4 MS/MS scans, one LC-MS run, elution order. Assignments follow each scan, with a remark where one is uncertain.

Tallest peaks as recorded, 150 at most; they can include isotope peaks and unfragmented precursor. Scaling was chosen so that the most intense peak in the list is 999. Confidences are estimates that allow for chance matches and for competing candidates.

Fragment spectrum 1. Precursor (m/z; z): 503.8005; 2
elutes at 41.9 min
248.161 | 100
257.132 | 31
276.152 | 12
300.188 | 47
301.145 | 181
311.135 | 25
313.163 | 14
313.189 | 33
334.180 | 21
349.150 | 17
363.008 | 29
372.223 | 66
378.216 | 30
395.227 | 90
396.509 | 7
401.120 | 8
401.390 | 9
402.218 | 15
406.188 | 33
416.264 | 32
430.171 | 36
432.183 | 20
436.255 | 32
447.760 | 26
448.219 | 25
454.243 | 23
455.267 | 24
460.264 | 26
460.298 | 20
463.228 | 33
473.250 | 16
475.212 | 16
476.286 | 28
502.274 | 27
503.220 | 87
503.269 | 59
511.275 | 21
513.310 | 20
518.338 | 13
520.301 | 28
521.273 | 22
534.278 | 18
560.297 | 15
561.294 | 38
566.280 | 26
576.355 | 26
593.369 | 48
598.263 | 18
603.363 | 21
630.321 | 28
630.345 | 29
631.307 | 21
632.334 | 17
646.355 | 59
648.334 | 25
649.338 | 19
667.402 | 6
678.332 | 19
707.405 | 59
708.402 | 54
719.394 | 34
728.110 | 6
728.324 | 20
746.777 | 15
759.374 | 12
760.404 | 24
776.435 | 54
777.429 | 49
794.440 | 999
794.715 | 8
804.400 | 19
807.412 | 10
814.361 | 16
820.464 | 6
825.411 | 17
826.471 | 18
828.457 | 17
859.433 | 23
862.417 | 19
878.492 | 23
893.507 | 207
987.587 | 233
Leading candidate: IVSNVVFTK
P(correct): 0.99
Runners-up: none close
Molecular formula: C47H79N11O13
Cleavages seen: 7 of 8
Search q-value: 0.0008
Residues the ladder does not order: T8-K9
Matched peaks: 794.440 y7, 893.507 y8, 248.161 y2, 395.227 y3, 707.405 y6, 776.435 y7-H2O, 593.369 y5, 300.188 b3, 313.189 int NVV, 476.286 y4-H2O, 513.310 b5

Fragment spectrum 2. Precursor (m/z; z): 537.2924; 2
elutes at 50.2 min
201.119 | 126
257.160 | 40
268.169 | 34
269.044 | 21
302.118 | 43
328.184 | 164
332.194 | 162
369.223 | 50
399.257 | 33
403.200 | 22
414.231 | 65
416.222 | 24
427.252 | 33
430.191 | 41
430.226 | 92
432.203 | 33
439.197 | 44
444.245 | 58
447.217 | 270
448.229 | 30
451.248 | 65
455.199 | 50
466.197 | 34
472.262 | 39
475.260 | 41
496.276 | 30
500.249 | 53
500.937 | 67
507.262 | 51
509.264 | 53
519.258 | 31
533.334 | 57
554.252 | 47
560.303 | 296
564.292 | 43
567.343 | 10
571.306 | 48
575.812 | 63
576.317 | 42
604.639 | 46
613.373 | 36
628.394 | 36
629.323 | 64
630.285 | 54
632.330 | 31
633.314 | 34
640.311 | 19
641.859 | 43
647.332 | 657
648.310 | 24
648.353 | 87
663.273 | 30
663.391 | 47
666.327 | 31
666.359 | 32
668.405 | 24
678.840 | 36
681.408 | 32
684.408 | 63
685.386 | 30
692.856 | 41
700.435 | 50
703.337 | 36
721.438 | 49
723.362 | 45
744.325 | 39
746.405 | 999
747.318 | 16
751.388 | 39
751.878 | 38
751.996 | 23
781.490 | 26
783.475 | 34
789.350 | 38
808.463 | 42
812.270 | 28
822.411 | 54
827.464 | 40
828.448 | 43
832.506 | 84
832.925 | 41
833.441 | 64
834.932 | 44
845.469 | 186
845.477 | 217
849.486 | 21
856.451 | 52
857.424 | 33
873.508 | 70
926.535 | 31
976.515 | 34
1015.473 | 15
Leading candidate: DLVVSLN[Deamidated]GQK
P(correct): 0.98
Runners-up: none close
Molecular formula: C46H80N12O17
Cleavages seen: 6 of 9
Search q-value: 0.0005
Protein: Zinc metalloprotease (SAMN05444388_101779, A0A1M5HB67)
Location: 239-248
Residues the ladder does not order: D1-L2, G8-K10
Matched peaks: 746.405 y7, 647.332 y6, 560.303 y5, 447.217 y4, 845.469 y8, 328.184 b3, 332.194 y3, 201.119 a2, 414.231 y8-H2O++, 629.323 y6-H2O, 828.448 y8-NH3, 430.191 y4-NH3, 257.160 y2-H2O, 827.464 y8-H2O, 399.257 a4, 427.252 b4, 496.276 b5-H2O

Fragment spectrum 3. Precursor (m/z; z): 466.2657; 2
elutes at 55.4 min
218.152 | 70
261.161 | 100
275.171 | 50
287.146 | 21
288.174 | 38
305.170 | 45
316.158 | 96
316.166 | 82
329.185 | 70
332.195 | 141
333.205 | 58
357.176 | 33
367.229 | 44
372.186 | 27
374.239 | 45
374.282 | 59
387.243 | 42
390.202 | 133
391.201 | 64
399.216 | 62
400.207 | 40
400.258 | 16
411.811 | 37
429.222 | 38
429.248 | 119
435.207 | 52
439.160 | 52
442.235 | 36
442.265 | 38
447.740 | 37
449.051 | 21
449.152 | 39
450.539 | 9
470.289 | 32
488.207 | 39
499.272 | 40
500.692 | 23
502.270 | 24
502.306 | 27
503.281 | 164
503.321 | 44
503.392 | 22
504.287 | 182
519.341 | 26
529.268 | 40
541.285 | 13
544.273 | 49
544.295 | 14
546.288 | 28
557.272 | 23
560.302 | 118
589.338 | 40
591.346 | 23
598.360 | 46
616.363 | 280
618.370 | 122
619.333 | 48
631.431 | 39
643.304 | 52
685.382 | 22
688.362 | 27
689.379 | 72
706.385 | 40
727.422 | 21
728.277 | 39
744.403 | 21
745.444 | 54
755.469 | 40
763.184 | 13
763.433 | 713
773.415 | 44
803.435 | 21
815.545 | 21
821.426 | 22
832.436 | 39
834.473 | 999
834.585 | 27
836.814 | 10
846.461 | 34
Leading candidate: PAFILDGAK
P(correct): 0.99
Runners-up: none close
Molecular formula: C44H70N10O12
Cleavages seen: 7 of 8
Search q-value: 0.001
Residues the ladder does not order: A8-K9
Matched peaks: 834.473 y8, 763.433 y7, 616.363 y6, 503.281 y5, 332.195 int AFI, 390.202 y4, 429.248 b4, 261.161 int FI, 316.166 b3, 218.152 y2, 275.171 y3, 598.360 y6-H2O, 288.174 a3, 357.176 int LDGA, 372.186 y4-H2O

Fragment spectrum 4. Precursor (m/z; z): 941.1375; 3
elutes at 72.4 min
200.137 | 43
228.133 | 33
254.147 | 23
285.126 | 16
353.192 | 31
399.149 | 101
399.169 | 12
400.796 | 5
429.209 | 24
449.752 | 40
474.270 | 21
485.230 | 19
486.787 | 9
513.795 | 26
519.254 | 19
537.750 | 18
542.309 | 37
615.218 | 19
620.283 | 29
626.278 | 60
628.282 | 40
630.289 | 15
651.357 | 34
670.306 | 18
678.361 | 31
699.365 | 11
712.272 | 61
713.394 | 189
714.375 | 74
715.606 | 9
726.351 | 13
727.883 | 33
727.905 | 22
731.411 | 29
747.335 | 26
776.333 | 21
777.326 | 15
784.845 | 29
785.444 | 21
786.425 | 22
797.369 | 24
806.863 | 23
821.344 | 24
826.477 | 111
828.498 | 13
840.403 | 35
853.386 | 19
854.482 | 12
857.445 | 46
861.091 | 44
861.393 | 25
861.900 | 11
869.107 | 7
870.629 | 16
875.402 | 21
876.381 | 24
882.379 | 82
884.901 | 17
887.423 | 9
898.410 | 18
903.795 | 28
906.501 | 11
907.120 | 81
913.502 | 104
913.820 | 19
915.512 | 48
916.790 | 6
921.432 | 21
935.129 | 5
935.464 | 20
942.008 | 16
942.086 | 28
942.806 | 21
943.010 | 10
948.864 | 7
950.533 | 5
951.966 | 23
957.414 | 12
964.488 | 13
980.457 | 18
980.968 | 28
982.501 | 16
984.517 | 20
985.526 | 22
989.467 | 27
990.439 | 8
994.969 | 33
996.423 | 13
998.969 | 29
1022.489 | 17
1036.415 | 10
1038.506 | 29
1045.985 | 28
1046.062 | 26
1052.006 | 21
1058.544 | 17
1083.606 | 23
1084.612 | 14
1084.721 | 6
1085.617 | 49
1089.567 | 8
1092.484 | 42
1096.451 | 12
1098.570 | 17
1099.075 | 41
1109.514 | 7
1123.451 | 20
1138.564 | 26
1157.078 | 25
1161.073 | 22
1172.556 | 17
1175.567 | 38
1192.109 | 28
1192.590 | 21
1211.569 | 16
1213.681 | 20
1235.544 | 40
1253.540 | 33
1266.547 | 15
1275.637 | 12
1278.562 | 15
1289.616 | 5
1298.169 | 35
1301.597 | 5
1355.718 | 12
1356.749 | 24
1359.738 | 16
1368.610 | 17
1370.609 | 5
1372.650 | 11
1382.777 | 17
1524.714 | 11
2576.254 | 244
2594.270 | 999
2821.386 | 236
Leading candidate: NIPDADPESGLGSNVGSQGLSIGS[Dehydrated]LPTTR
P(correct): 0.30
Runners-up: none close
Matched peaks: 2594.270 y27, 2576.254 y27-H2O, 2821.386 parent, 713.394 y7, 826.477 y8, 913.502 y9, 399.149 int PDAD, 626.278 b6, 200.137 a2, 1092.484 b11-NH3, 1099.075 y23++ 13C, 1235.544 b13-H2O, 542.309 y11++, 228.133 b2, 1253.540 b13, 678.361 y14++, 513.795 y10++, 1083.606 y11, 727.905 y15++, 985.526 y21++, 474.270 y4, 935.464 parent-NH3+++, 1098.570 y23++, 1084.612 y11 13C, 996.423 b10, 1355.718 y14, 1089.567 y23-H2O++, 1109.514 b11, 935.129 parent-H2O+++

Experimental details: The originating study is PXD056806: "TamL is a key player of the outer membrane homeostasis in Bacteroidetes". Derived from Flavobacterium johnsoniae. The sample: medium: CYE medium. Proteins were digested with trypsin. The measurements were made on timsTOF Pro.